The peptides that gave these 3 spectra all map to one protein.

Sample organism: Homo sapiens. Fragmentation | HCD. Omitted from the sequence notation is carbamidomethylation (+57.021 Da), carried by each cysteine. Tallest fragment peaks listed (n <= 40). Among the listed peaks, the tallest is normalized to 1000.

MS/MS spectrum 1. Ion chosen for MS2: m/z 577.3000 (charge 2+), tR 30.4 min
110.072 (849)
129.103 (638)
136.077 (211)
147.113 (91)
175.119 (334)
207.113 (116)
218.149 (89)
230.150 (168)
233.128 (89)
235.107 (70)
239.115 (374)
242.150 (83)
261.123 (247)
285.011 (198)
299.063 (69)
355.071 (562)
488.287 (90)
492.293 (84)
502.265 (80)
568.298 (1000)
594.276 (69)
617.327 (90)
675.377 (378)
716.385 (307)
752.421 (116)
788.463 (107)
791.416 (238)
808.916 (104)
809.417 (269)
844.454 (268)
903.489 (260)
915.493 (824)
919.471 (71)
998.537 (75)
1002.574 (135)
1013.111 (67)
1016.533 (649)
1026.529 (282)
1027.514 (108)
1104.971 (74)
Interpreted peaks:
- 175.119: y1
- 488.287: y4
- 617.327: y5
- 844.454: y7
- 915.493: y8
- 1016.533: y9
- 239.115: b2
- 998.537: y9-18
- 568.298: parent-18(2+)
- 110.072: imm(H)
Proposed peptides:
- HTAQVELAER, probability 90%

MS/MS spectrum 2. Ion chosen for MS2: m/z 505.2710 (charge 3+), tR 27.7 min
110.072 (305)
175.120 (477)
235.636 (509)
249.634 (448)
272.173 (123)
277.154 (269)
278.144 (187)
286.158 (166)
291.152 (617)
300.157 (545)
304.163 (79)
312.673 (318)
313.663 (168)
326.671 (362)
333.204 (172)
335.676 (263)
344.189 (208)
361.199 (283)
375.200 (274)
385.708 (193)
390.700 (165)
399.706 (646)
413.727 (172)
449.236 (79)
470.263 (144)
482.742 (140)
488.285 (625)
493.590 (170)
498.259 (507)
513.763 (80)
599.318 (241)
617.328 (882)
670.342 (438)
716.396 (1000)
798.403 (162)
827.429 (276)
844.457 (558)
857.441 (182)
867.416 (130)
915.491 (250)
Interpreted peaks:
- 175.120: y1
- 304.163: y2
- 375.200: y3
- 488.285: y4
- 617.328: y5
- 716.396: y6
- 844.457: y7
- 915.491: y8
- 361.199: b3
- 498.259: b4
- 249.634: b4(2+)
- 300.157: b5(2+)
- 670.342: b6
- 335.676: b6(2+)
- 798.403: b7
- 399.706: b7(2+)
- 449.236: b8(2+)
- 513.763: b9(2+)
- 599.318: y5-18
- 827.429: y7-17
- 413.727: y7-18(2+)
- 291.152: b5-18(2+)
- 326.671: b6-18(2+)
- 390.700: b7-18(2+)
- 333.204: a3
- 470.263: a4
- 110.072: imm(H)
Proposed peptides:
- RGFHTAQVELAER, probability 99%

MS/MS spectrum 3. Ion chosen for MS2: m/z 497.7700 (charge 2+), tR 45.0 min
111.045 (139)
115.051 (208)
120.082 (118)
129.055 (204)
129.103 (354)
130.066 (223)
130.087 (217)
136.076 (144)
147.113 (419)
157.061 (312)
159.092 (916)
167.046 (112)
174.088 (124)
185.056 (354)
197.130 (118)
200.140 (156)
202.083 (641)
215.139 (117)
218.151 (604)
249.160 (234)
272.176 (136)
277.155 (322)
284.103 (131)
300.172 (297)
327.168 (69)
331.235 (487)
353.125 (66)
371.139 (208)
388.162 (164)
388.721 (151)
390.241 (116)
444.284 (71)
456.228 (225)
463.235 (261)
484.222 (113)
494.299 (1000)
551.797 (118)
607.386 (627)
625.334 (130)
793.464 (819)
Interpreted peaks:
- 147.113: y1
- 218.151: y2
- 331.235: y3
- 494.299: y4
- 607.386: y5
- 793.464: y6
- 202.083: b2
- 388.162: b3
- 129.103: y1-18
- 130.087: y1-17
- 200.140: y2-18
- 388.721: y6-17(2+)
- 185.056: b2-17
- 371.139: b3-17
- 484.222: b4-17
- 174.088: a2
- 249.160: internal LY-28
- 272.176: internal WL-28
- 277.155: internal LY
- 300.172: internal WL
- 390.241: internal LYL
- 463.235: internal WLY
- 136.076: imm(Y)
- 159.092: imm(W)
Proposed peptides:
- SNWLYLAK, probability 90%

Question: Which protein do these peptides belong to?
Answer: Protein Wnt-4 (WNT4, P56705).

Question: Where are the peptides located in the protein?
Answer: SNWLYLAK (23-30), RGFHTAQVELAER (313-325), HTAQVELAER (316-325).

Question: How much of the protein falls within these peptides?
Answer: The coverage comes to 21 of 351 residues, or 6%.